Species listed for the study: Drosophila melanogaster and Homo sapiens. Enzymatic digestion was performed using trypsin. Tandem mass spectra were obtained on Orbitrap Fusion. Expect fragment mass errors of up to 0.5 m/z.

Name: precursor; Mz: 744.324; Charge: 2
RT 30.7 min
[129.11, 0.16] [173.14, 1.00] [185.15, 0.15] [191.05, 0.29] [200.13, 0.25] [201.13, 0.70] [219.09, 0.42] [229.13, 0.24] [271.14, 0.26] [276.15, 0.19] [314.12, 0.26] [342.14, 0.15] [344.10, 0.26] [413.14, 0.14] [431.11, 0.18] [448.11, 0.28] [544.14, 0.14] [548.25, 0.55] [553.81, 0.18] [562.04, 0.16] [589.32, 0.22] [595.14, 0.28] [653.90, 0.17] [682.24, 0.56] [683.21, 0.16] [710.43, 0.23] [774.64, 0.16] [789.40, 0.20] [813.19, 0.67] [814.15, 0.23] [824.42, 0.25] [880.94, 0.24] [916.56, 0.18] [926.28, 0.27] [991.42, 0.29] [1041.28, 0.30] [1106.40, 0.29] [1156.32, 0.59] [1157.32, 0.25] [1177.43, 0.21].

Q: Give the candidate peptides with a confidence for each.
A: MSIDDIMSFGDEK (99%)

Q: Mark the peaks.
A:
191.05: a2
219.09: b2
276.15: y2
314.12: b3-H2O
431.11: y4-NH3
448.11: y4
544.14: b5-H2O
562.04: b5
595.14: y5
682.24: y6
683.21: y6 M+1
813.19: y7
814.15: y7 M+1
926.28: y8
1041.28: y9
1156.32: y10
1157.32: y10 M+1